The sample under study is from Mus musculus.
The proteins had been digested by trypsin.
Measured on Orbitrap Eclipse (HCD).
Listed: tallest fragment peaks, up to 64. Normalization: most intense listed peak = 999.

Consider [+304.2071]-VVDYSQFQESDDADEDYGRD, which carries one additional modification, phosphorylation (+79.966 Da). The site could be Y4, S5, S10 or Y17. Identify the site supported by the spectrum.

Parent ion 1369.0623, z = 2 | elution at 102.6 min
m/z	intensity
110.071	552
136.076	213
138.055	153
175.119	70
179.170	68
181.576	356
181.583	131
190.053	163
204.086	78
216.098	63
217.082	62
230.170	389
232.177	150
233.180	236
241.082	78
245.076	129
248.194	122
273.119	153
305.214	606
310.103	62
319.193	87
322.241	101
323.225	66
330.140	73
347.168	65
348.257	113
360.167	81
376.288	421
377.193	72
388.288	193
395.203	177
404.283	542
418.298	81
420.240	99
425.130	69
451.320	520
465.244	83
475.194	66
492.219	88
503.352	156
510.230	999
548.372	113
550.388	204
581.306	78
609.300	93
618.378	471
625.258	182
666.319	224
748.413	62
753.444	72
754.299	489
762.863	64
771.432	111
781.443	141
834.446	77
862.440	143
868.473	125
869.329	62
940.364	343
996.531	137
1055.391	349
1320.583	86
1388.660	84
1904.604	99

Site = S10; peptide = [+304.2071]-VVDYSQFQES[+79.9663]DDADEDYGRD. ion(s): b5 at 868.473 and b6 at 996.531 | fits: S10 | does not fit: S5. Modification at S10 explains b4 at 781.443, b5 at 868.473 and b6 at 996.531; modification at Y4 does not. The ions y4 at 510.230, y6 at 754.299 and y9 at 1055.391 fit S10 and not Y17.

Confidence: 99%
Peak assignments: 136.076 is Imm-Y | 216.098 is int(SQ) | 217.082 is int(DE-CO) | 245.076 is int(DE) | 273.119 is y2-NH3 | 305.214 is tag ion | 330.140 is y3-NH3 | 347.168 is y3 | 376.288 is a1 | 377.193 is int(YGR) | 404.283 is b1 | 492.219 is y4-H2O | 503.352 is b2 | 510.230 is y4 | 618.378 is b3 | 625.258 is y5 | 753.444 is a4 | 754.299 is y6 | 781.443 is b4 | 868.473 is b5 | 869.329 is y7 | 940.364 is y8 | 996.531 is b6 | 1055.391 is y9